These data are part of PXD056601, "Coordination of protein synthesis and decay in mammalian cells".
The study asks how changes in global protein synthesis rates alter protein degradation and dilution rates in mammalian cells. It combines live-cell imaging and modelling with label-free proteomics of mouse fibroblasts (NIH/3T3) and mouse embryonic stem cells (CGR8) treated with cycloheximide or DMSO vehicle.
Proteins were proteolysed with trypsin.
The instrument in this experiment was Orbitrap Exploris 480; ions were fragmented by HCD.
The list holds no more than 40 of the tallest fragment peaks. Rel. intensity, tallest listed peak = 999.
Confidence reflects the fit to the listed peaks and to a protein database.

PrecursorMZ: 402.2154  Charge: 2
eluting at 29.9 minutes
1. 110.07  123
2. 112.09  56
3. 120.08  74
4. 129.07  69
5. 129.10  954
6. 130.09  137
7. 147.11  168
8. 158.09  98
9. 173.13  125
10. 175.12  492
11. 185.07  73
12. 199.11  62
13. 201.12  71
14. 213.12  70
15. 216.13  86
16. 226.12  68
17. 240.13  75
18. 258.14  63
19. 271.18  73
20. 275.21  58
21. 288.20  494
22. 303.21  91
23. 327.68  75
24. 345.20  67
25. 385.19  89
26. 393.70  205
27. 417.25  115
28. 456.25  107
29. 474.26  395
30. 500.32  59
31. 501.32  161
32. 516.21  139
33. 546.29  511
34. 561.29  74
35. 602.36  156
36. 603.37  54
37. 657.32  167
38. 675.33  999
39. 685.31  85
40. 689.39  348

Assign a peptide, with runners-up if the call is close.
#1 KEEGVNK [0.95]

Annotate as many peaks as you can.
y1-H2O = 129.10, y1-NH3 = 130.09, y1 = 147.11, b2-H2O = 240.13, b2 = 258.14, parent-NH3++ = 393.70, y4 = 417.25, y5 = 546.29, b6 = 657.32, y6 = 675.33